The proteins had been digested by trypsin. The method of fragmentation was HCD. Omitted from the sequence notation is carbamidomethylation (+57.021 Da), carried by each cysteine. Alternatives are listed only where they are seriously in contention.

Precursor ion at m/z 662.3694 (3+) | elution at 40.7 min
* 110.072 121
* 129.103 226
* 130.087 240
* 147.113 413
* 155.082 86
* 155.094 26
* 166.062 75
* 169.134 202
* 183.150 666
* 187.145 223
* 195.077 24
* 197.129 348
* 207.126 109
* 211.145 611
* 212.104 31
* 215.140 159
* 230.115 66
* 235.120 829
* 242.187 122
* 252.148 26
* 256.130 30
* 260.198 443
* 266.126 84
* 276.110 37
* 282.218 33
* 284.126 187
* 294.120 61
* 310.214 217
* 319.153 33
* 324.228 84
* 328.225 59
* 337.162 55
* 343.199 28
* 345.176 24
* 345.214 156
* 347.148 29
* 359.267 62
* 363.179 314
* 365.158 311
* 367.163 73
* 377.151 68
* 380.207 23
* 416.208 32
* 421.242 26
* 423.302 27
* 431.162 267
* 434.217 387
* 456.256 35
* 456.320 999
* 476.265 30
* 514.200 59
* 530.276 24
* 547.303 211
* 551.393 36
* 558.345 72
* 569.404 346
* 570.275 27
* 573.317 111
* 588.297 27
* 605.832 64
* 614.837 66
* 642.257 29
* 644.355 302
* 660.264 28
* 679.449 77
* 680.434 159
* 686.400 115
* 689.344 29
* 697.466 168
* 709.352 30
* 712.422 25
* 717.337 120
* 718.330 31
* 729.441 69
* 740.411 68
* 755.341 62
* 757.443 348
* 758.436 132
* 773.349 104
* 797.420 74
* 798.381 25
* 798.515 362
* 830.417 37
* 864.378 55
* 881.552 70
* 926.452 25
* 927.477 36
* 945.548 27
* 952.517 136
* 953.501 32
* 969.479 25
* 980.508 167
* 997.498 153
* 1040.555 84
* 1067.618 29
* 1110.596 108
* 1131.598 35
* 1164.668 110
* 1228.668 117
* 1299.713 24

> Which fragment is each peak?
456.320,y4
235.120,int(PH)
183.150,a2
211.145,b2
260.198,y2
147.113,y1
434.217,int(PHQA)
798.515,y7
757.443,b7
197.129,int(PV)
569.404,y5
363.179,int(PHQ)
644.355,int(PIPHQA)
431.162,int(PGEM[Oxidation])
130.087,y1-NH3
129.103,y1-H2O
310.214,int(LPV)
169.134,int(PV-CO)
284.126,int(PGE)
697.466,y6
680.434,y6-NH3
242.187,y2-H2O
110.072,immonium H
1228.668,y11
686.400,b6
573.317,int(PIPHQ)
1164.668,y11-CH4SO
207.126,int(PH-CO)
155.082,int(PG)
324.228,b3
266.126,int(HQ)
1040.555,b10
558.345,b5
881.552,y8-CH4SO
729.441,a7
377.151,int(M[Oxidation]TQ)
740.411,b7-NH3
614.837,y11 2+
230.115,int(TQ)
605.832,y11-H2O 2+
359.267,y3
337.162,int(HQA)
456.256,b9 2+
212.104,int(TQ-H2O)
476.265,int(IPHQ)
1067.618,y10-CH4SO
343.199,int(TQL)
423.302,int(LPVI)
945.548,y8
1299.713,y12

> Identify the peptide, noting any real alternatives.
LPIPHQAPGEM[Oxidation]TQLPVIK (0.99)